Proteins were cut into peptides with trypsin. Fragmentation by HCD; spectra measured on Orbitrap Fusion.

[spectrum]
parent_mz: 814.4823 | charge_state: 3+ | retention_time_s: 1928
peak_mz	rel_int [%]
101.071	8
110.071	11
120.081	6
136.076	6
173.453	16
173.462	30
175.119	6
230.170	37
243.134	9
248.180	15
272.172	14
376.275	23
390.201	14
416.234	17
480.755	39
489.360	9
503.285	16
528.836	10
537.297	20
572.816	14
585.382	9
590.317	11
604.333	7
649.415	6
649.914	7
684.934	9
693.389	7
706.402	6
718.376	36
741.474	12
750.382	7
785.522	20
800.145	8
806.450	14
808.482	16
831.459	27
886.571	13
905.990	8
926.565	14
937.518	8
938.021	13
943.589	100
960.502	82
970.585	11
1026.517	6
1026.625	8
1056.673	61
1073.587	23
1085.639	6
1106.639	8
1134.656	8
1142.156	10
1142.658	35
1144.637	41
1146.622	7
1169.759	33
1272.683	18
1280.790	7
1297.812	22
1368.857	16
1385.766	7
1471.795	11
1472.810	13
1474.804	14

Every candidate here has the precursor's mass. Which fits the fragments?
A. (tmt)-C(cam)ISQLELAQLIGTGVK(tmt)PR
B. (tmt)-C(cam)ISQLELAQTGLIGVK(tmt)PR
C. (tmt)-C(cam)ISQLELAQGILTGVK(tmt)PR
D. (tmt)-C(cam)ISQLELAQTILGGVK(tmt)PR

A, i.e. (tmt)-C(cam)ISQLELAQLIGTGVK(tmt)PR.

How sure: very high, 99%
Assignments:
101.071 → imm(Q)
175.119 → y1
230.170 → tag ion
243.134 → int(LE)
272.172 → y2
390.201 → b1
503.285 → b2
528.836 → y8++
585.382 → y9++
590.317 → b3
649.415 → y10++
649.914 → y10++ isotope
684.934 → y11++
718.376 → b4
741.474 → y12++
785.522 → y5
808.482 → p-H2O+++
831.459 → b5
886.571 → y6
926.565 → y15++
943.589 → y7
960.502 → b6
1026.625 → y17++
1056.673 → y8
1073.587 → b7
1085.639 → b16++
1169.759 → y9
1272.683 → b9
1280.790 → y10-NH3
1297.812 → y10
1368.857 → y11
1385.766 → b10